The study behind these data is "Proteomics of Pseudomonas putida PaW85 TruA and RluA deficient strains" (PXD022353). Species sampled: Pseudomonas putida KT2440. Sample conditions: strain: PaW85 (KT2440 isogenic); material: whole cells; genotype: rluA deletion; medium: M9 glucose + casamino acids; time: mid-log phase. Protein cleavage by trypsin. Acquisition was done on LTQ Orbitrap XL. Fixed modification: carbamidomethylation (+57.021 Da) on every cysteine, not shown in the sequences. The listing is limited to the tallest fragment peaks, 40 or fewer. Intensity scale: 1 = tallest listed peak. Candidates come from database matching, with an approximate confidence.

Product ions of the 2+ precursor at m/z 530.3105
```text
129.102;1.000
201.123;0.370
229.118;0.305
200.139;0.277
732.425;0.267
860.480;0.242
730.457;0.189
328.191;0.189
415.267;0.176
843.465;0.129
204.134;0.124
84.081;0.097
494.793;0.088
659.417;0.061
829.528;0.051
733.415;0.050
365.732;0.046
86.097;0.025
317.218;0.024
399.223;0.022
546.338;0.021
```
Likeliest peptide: AKQGALSSLGK
Confidence in the match: very strong, 99%
Lower-ranked matches: n/a
Theoretical neutral mass: 1058.6084 Da
Bonds covered: 5 of 10
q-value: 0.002
Protein: Protein translocase subunit SecY (secY, Q88QL5)
Residues: 2-12
Observed mass: 1058.606 Da
Interpreted peaks: 129.102 y1-H2O | 200.139 b2 | 732.425 y8 | 860.480 y9 | 843.465 y9-NH3 | 204.134 y2 | 84.081 imm(K-NH3) | 494.793 y10++ | 86.097 imm(L/I) | 317.218 y3
Probable second peptide in the scan: DIVALKDRK, charge 2, m/z 529.32; its peaks: 229.118 b2 | 399.223 b4 | 546.338 y4 | 659.417 y5 | 730.457 y6 | 829.528 y7